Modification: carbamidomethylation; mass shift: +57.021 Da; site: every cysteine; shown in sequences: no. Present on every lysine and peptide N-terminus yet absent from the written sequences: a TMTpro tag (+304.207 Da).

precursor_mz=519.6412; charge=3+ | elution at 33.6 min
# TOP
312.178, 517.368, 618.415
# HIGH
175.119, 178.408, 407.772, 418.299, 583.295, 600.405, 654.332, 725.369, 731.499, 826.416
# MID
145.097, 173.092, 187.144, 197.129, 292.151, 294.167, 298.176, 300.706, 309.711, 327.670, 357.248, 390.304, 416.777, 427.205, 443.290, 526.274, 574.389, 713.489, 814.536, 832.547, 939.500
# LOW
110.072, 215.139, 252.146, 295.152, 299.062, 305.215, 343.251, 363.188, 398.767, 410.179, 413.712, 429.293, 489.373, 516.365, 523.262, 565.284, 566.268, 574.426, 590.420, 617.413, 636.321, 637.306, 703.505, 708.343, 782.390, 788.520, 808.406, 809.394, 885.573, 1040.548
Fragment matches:
* 175.119 = y1+
* 312.178 = y2+
* 427.205 = y3+
* 526.274 = y4+
* 583.295 = y5+
* 292.151 = y5++
* 654.332 = y6+
* 327.670 = y6++
* 725.369 = y7+
* 363.188 = y7++
* 826.416 = y8+
* 413.712 = y8++
* 939.500 = y9+
* 1040.548 = y10+
* 418.299 = b1+
* 517.368 = b2+
* 618.415 = b3+
* 731.499 = b4+
* 832.547 = b5+
* 294.167 = y2-H2O+
* 295.152 = y2-NH3+
* 410.179 = y3-NH3+
* 565.284 = y5-H2O+
* 566.268 = y5-NH3+
* 636.321 = y6-H2O+
* 637.306 = y6-NH3+
* 708.343 = y7-NH3+
* 808.406 = y8-H2O+
* 809.394 = y8-NH3+
* 600.405 = b3-H2O+
* 713.489 = b4-H2O+
* 814.536 = b5-H2O+
* 885.573 = b6-H2O+
* 390.304 = a1+
* 489.373 = a2+
* 590.420 = a3+
* 703.505 = a4+
* 145.097 = int. TA-CO
* 173.092 = int. TA
* 187.144 = int. TI-CO
* 197.129 = int. TI-H2O
* 215.139 = int. TI
* 110.072 = immonium H
* 305.215 = intact tag
Best candidate: LVTITAAGVDHR
Match confidence: almost certain, 99%
Bonds covered: 11 of 11
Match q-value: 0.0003
From protein: Proteasome subunit beta type-9 (PSMB9, P28065)
Position in protein: 195-206
Peptide ends: one end was not made by the enzyme

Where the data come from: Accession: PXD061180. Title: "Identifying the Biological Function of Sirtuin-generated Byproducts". The sample under study is from Homo sapiens. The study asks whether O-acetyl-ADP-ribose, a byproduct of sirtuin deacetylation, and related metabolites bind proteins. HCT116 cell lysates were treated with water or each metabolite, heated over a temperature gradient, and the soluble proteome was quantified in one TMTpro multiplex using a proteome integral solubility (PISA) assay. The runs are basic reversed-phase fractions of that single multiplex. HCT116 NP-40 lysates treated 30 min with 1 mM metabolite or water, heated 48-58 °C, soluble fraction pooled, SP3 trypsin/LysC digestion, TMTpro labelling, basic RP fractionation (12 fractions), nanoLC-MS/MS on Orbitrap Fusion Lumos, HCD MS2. Conditions of this sample: strain: HCT116; material: cell lysate; extract: soluble fraction after 48-58 °C heat gradient; multiplexed treatments: water control, O-acetyl-ADP-ribose, ADP-ribose, nicotinamide, NAD, AMP (1 mM each). The digesting enzyme was trypsin. MS/MS on Orbitrap Fusion Lumos, fragmentation by HCD.